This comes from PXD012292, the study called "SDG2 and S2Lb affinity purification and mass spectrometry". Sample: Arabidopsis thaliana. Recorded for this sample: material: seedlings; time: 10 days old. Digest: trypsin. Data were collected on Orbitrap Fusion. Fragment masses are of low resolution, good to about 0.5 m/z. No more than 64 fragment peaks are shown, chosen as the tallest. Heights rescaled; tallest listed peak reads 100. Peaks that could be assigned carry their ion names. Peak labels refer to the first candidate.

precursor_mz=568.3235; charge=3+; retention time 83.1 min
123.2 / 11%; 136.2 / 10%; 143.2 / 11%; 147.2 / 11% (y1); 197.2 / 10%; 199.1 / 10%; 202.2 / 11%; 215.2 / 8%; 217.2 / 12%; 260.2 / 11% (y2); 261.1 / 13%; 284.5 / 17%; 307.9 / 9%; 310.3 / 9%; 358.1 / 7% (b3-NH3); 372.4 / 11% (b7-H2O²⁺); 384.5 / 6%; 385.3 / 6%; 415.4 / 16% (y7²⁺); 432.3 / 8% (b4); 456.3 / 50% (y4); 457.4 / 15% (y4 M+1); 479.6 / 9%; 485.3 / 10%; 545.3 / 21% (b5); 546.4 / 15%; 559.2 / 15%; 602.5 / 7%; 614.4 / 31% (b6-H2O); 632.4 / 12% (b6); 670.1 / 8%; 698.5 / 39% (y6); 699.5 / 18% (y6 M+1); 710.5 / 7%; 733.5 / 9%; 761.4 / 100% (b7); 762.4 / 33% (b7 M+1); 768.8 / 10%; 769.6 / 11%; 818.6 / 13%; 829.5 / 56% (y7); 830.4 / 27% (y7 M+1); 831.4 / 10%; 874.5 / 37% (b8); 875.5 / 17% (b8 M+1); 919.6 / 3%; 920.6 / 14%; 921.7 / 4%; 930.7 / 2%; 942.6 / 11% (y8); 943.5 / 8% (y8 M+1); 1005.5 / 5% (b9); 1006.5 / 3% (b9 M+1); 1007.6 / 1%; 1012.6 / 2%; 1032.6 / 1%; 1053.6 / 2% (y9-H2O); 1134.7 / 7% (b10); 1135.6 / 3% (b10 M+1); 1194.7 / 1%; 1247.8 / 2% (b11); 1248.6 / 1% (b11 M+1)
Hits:
1) RFAGLSEIMEIPVLK (confident)
Modifications: none
Elemental formula: C78H131N19O21S
Precursor mass error: -0.1 ppm
Explained intensity: 65%
Protein match: Large ribosomal subunit protein bL31c (RPL31, Q9FWS4)
Position in protein: 112-126
Protein's organism: Arabidopsis thaliana
Neutral mass: 1701.949 Da